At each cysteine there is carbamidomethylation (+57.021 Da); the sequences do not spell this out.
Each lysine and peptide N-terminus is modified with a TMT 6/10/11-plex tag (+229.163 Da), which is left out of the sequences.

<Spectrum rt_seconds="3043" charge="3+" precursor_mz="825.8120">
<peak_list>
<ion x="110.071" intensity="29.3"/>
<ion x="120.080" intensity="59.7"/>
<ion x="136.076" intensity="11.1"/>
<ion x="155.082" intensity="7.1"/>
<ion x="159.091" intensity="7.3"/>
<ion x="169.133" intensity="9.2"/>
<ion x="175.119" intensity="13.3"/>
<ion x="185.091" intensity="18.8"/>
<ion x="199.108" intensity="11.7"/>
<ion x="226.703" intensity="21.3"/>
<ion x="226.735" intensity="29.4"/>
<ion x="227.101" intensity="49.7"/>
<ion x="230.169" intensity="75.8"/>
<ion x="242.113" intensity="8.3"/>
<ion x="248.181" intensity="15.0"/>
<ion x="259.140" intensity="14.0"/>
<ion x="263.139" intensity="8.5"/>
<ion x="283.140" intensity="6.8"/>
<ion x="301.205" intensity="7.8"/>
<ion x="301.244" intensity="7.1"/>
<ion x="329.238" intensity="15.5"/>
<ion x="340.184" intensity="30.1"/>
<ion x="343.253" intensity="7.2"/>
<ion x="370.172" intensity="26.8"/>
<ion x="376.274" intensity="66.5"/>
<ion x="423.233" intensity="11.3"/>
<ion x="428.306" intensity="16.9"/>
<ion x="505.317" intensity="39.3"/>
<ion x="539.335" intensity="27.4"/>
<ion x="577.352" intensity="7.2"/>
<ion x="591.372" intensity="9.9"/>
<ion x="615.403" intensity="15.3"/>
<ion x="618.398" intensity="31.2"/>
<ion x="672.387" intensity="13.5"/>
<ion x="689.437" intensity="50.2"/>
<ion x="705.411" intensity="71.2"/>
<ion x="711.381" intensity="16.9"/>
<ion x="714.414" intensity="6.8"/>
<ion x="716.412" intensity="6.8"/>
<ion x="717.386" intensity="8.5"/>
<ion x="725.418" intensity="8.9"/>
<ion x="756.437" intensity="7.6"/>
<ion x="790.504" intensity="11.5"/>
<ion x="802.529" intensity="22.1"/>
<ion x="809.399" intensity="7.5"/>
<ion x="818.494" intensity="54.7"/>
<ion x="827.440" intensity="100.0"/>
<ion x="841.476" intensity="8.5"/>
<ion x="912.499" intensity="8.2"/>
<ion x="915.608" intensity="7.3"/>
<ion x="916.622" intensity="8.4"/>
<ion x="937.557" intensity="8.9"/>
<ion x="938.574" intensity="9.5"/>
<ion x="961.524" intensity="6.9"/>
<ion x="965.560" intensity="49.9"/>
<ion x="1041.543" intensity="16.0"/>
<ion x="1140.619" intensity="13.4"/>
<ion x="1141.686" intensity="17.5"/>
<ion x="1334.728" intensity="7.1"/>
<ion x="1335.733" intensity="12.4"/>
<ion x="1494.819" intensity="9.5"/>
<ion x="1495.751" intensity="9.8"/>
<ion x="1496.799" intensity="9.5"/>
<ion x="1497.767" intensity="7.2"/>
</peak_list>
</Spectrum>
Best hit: VVYNIFPSGQPELIALEK - 99%
Calculated monoisotopic mass: 2474.4190 Da; Explained intensity: 61%; Neutral mass: 2474.414 Da; Order not shown by the fragments: P7-Q10, P11-E12
Peak annotations: 120.080: immonium F, 136.076: immonium Y, 185.091: PS internal, 199.108: PE-CO internal, 227.101: PE internal, 230.169: tag ion, 242.113: PSG internal, 263.139: VY internal, 283.140: GQP internal, 301.244: a1, 329.238: b1, 340.184: PEL internal, 370.172: PSGQ internal, 376.274: y1, 428.306: b2, 505.317: y2, 591.372: b3, 618.398: y3, 689.437: y4, 705.411: b4, 790.504: a5, 802.529: y5, 818.494: b5, 915.608: y6, 916.622: y6 iso1, 937.557: a6, 938.574: a6 iso1, 965.560: b6, 1334.728: b10

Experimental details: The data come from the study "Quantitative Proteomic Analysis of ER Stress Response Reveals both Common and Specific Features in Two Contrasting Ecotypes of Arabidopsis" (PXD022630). Taxon: Arabidopsis thaliana. Experimental condition: material: whole seedlings. Proteins were cut into peptides with trypsin. Acquisition: HCD on Q Exactive.